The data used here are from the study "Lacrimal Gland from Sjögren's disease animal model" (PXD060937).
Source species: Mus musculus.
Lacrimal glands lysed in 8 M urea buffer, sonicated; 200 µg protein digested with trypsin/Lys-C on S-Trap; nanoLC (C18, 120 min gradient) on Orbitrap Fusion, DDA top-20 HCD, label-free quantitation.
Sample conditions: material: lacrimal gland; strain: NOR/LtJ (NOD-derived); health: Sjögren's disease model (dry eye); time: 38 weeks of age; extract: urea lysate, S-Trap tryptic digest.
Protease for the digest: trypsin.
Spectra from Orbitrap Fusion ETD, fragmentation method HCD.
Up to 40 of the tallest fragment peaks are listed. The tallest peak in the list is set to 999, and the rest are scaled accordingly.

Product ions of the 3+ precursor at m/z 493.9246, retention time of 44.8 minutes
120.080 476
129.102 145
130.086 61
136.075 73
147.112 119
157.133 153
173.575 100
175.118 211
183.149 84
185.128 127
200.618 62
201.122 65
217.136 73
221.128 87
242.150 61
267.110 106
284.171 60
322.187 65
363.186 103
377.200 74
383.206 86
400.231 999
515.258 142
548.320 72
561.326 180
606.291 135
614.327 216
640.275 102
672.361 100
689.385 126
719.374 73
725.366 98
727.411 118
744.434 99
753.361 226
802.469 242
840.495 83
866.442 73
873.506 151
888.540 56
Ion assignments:
175.12 y(1)
400.23 y(3)
200.62 y(3)++
515.26 y(4)
614.33 y(5)
727.41 y(6)
840.50 y(7)
640.28 b(5)
753.36 b(6)
866.44 b(7)
383.21 y(3)-NH3
217.14 a(2)
725.37 a(6)
267.11 int. EH
606.29 int. PEHEL
719.37 int. PEHELI
120.08 F immonium
Suggested sequence: FPEHELIVDPQR
How sure: 99%
Formula: C67H102N18O20; Calculated monoisotopic mass: 1478.7518 Da; Precursor error: +0.1 ppm; Explained intensity: 58%; Bond coverage: 6 of 11; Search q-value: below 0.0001; Protein: Hypoxia up-regulated protein 1 (Hyou1, Q9JKR6); Protein positions: 120-131; Taxon: Mus musculus; Order not fixed by the main ion series: F1-E5, P10-Q11